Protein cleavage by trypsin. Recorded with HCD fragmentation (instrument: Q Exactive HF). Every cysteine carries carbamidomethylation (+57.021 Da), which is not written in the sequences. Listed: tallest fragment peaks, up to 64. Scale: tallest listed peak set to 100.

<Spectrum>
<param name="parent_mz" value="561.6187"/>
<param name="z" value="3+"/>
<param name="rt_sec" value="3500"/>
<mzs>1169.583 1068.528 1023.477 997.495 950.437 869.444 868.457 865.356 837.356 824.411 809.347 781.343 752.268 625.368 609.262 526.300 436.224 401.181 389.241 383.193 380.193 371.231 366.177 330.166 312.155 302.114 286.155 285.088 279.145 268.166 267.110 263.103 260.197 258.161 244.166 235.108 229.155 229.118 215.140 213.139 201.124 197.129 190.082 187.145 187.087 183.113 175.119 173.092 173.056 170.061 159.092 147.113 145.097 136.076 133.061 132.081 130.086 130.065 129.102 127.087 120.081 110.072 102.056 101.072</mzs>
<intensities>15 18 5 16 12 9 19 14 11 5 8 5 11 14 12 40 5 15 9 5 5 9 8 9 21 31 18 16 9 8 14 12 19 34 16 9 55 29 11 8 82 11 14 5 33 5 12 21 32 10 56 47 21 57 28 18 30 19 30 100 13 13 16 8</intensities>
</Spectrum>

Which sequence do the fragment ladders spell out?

The 3+ precursor at m/z 561.6187 corresponds to a neutral mass of 1681.834 Da.

Beginning at water plus a proton (19.018), read the y ions from the C-terminus:
y1 147.113: +128.095 = K
y2 260.197: +113.084 = L/I
y3 389.241: +129.044 = E
y4 526.300: +137.059 = H
y5 625.368: +99.068 = V
y7 868.457: +243.089 = possibly D + Q, or E + N, or G + W
y8 997.495: +129.038 = E
y9 1068.528: +71.033 = A
y10 1169.583: +101.055 = T
Gap between the last y ion and the whole peptide (MH+): 513.26 = residues not identified by this step

b series, read from the N-terminus, starting from a proton (1.007):
b2 286.155: +285.148 = possibly E + R, or V + W
b3 401.181: +115.026 = D

The complement of y 1169.583 lies 113.08 from b 401.181: L/I

These steps get as far as [285.148]DLTAE[243.089]VHELK, leaving the gaps open. Leu and Ile weigh the same, so both are written L.

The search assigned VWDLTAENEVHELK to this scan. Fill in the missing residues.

VW accounts for the 285.148 gap (calc. 285.148).
NE accounts for the 243.089 gap (calc. 243.086).
Calculated mass 1681.831 Da; observed 1681.834 Da.

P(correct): 99%
Fragment assignments: 102.056: E immonium, 110.072: H immonium, 129.102: y1-18, 130.086: y1-17, 147.113: y1, 159.092: W immonium, 258.161: a2, 260.197: y2, 286.155: b2, 312.155: DLT-18 internal, 330.166: DLT internal, 366.177: EVH internal, 371.231: y3-18, 380.193: HEL internal, 389.241: y3, 401.181: b3, 526.300: y4, 625.368: y5, 868.457: y7, 997.495: y8, 1068.528: y9, 1169.583: y10